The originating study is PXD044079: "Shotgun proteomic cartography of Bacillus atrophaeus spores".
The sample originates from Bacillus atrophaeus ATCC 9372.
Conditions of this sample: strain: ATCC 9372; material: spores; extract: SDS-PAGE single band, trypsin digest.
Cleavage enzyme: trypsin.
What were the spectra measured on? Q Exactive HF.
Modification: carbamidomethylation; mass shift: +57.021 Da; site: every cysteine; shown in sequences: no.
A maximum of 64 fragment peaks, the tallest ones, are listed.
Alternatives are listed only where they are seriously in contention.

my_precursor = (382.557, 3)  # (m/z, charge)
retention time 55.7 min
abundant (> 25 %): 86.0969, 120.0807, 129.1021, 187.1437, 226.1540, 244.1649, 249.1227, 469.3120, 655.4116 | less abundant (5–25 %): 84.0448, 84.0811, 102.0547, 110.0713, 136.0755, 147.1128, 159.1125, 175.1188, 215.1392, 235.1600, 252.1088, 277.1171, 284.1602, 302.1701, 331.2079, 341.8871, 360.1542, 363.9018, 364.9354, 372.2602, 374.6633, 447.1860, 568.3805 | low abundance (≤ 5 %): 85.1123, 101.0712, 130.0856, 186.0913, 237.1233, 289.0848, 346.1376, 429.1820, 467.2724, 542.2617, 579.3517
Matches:
#1 FETISVPKPK [99%]
Elemental formula: C54H88N12O15; Monoisotopic mass: 1144.6492 Da; Matched intensity: 80%; Backbone bonds with an ion: 7 of 9; Source protein: Oxidoreductase (BATR1942_01325, A0ABM5LU34); Protein's organism: Bacillus atrophaeus; Observed mass: 1144.649 Da; Residues the ladder does not order: F1-E2, T3-I4
Peak annotations: 84.04 -> imm. E-H2O, 84.08 -> imm. K-NH3, 86.10 -> imm. L/I, 102.05 -> imm. E, 120.08 -> imm. F, 129.10 -> y1-H2O+, 130.09 -> y1-NH3+, 147.11 -> y1+, 187.14 -> internal TI-CO, 215.14 -> internal TI, 226.15 -> y2-H2O+, 235.16 -> y4++, 244.16 -> y2+, 249.12 -> a2+, 277.12 -> b2+, 284.16 -> internal SVP, 302.17 -> internal TIS, 360.15 -> b3-H2O+, 372.26 -> y3+, 469.31 -> y4+, 568.38 -> y5+, 655.41 -> y6+